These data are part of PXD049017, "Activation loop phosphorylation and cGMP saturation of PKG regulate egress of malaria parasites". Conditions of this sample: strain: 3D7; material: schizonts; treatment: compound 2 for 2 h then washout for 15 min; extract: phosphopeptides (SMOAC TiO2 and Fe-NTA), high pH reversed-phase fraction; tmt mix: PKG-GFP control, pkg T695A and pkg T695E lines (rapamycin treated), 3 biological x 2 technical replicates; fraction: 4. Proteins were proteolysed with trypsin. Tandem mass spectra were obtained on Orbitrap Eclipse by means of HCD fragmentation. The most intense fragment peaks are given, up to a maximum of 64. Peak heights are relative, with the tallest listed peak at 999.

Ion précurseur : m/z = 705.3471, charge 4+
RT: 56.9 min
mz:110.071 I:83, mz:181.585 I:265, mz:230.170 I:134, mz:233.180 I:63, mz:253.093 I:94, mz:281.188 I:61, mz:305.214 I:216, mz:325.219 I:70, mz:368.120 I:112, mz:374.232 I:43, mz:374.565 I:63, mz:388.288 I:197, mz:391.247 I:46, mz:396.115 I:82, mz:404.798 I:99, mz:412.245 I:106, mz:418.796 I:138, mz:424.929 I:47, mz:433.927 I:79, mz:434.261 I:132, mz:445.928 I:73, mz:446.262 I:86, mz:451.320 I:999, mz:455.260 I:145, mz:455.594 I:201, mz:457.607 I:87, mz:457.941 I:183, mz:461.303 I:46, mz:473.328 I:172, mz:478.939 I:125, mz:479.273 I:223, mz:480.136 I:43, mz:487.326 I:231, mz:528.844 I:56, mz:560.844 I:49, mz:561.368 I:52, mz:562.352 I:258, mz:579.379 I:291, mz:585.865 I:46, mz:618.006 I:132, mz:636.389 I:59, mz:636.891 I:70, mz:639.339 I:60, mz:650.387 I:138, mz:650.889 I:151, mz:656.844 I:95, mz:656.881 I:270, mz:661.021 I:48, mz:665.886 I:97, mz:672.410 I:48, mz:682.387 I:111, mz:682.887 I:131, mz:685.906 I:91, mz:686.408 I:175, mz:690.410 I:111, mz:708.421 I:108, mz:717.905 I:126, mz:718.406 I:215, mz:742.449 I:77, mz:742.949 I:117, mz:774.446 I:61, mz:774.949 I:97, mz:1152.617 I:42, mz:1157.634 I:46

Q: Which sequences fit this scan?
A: (+304.21)-K(+304.21)VHM(+15.99)NEALS(+79.97)S(+79.97)NDEQK(+304.21) (almost certain, 99%)

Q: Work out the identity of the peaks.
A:
| m/z | ion |
|---|---|
| 451.320 | y1 |
| 579.379 | y2 |
| 708.421 | y3 |
| 418.796 | b2 2+ |
| 487.326 | b3 2+ |
| 325.219 | b3 3+ |
| 560.844 | b4 2+ |
| 374.232 | b4 3+ |
| 412.245 | b5 3+ |
| 682.387 | b6 2+ |
| 455.260 | b6 3+ |
| 717.905 | b7 2+ |
| 478.939 | b7 3+ |
| 774.446 | b8 2+ |
| 561.368 | y2-H2O |
| 562.352 | y2-NH3 |
| 690.410 | y3-H2O |
| 110.071 | imm. H |
| 305.214 | tag ion |
| 455.594 | b6 3+ iso1 |
| 682.887 | b6 2+ iso1 |
| 718.406 | b7 2+ iso1 |
| 774.949 | b8 2+ iso1 |